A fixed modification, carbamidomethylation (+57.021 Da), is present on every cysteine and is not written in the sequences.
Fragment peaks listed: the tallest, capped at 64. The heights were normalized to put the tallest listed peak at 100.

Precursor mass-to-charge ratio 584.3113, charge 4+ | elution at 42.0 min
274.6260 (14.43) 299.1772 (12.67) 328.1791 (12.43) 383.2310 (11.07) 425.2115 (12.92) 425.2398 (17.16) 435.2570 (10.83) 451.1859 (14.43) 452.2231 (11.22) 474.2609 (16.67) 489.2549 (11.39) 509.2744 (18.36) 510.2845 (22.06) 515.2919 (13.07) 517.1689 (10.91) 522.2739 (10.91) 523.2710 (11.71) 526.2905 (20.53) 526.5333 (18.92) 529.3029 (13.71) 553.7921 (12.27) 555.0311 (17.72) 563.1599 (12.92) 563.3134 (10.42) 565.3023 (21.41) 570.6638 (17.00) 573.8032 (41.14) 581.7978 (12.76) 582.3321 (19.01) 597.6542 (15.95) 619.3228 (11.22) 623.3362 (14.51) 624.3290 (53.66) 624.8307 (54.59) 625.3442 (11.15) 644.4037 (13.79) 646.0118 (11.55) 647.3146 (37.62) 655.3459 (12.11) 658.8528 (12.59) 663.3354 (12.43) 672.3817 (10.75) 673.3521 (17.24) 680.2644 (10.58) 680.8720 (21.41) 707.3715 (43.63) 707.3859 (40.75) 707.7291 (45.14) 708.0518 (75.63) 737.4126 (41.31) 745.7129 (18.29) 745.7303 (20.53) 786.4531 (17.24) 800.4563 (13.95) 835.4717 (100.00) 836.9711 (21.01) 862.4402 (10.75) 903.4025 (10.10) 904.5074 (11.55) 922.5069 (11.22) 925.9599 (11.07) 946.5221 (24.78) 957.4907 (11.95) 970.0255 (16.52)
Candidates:
1. VDPSEHPVLLTEAPLN(-17.03)PRPNR (very low, 35%)
2. VDPSEHPVLLTEAPLNPRPN(-17.03)R (very low, 35%)
The doubt is over which residue is modified.
Precursor neutral mass: 2333.216 Da
Peak labels, assuming the first:
274.6260 (14.43)[unknown] 299.1772 (12.67)[unknown] 328.1791 (12.43)[unknown] 383.2310 (11.07)[unknown] 425.2115 (12.92)[unknown] 425.2398 (17.16)[y7++] 435.2570 (10.83)[unknown] 451.1859 (14.43)[unknown] 452.2231 (11.22)[unknown] 474.2609 (16.67)[unknown] 489.2549 (11.39)[unknown] 509.2744 (18.36)[y9++] 510.2845 (22.06)[unknown] 515.2919 (13.07)[unknown] 517.1689 (10.91)[unknown] 522.2739 (10.91)[unknown] 523.2710 (11.71)[unknown] 526.2905 (20.53)[unknown] 526.5333 (18.92)[unknown] 529.3029 (13.71)[unknown] 553.7921 (12.27)[unknown] 555.0311 (17.72)[unknown] 563.1599 (12.92)[unknown] 563.3134 (10.42)[unknown] 565.3023 (21.41)[unknown] 570.6638 (17.00)[unknown] 573.8032 (41.14)[y10++] 581.7978 (12.76)[unknown] 582.3321 (19.01)[unknown] 597.6542 (15.95)[unknown] 619.3228 (11.22)[unknown] 623.3362 (14.51)[unknown] 624.3290 (53.66)[y11++] 624.8307 (54.59)[y11++ 13C] 625.3442 (11.15)[unknown] 644.4037 (13.79)[unknown] 646.0118 (11.55)[y17+++] 647.3146 (37.62)[int PSEHPV] 655.3459 (12.11)[unknown] 658.8528 (12.59)[unknown] 663.3354 (12.43)[unknown] 672.3817 (10.75)[unknown] 673.3521 (17.24)[unknown] 680.2644 (10.58)[unknown] 680.8720 (21.41)[y12++] 707.3715 (43.63)[unknown] 707.3859 (40.75)[y19+++] 707.7291 (45.14)[unknown] 708.0518 (75.63)[unknown] 737.4126 (41.31)[y13++] 745.7129 (18.29)[unknown] 745.7303 (20.53)[y20+++] 786.4531 (17.24)[unknown] 800.4563 (13.95)[unknown] 835.4717 (100.00)[y15++] 836.9711 (21.01)[unknown] 862.4402 (10.75)[unknown] 903.4025 (10.10)[unknown] 904.5074 (11.55)[unknown] 922.5069 (11.22)[unknown] 925.9599 (11.07)[unknown] 946.5221 (24.78)[y8] 957.4907 (11.95)[unknown] 970.0255 (16.52)[unknown]

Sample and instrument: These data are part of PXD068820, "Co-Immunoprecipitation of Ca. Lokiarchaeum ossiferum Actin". Taxon: Candidatus Lokiarchaeum ossiferum. The sample: material: formaldehyde-crosslinked cell lysate; treatment: anti-Lokiactin antibody pull-down; extract: immunoprecipitation, on-bead digest. Protease for the digest: trypsin. The instrument used was timsTOF HT.